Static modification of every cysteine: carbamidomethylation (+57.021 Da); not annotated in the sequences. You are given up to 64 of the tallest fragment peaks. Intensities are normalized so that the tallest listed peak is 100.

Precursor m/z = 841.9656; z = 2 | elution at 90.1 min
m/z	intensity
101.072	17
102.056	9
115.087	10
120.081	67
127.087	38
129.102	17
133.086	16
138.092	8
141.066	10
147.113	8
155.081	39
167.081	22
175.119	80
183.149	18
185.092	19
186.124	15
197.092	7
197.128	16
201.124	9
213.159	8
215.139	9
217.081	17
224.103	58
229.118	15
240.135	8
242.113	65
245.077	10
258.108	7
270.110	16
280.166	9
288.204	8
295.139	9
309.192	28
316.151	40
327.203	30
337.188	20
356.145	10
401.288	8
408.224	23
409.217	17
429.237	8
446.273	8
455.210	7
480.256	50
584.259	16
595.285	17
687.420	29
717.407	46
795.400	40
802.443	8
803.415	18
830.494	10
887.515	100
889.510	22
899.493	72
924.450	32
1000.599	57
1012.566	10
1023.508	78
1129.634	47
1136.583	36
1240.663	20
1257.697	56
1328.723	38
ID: GPSLAQELGLGCVLIR - 0.99
PTMs: only the fixed ones | Calculated mass: 1681.9185 Da | Explained intensity: 48% | Cleavages seen: 12 of 15 | Protein's organism: Homo sapiens | Order not fixed by the main ion series: G1-P2, G11-V13
Fragment assignments: 175.119 y1 | 288.204 y2 | 401.288 y3 | 717.407 y6 | 830.494 y7 | 887.515 y8 | 1000.599 y9 | 1129.634 y10 | 1257.697 y11 | 1328.723 y12 | 155.081 b2 | 242.113 b3 | 1240.663 y11-NH3 | 224.103 b3-H2O | 337.188 b4-H2O | 408.224 b5-H2O | 127.087 a2 | 167.081 internal PS-H2O | 185.092 internal PS | 201.124 internal SL | 213.159 internal VL | 258.108 internal QE | 101.072 Q immonium | 102.056 E immonium

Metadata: The sample comes from Homo sapiens. Sample conditions: material: primary macrophages; treatment: influenza A virus infection (H3N2 Udorn); time: 6 h; extract: phosphopeptide enrichment (iron affinity); method: Q Exactive positive DDA top10 HCD, 110 min gradient. Which fragmentation method? HCD.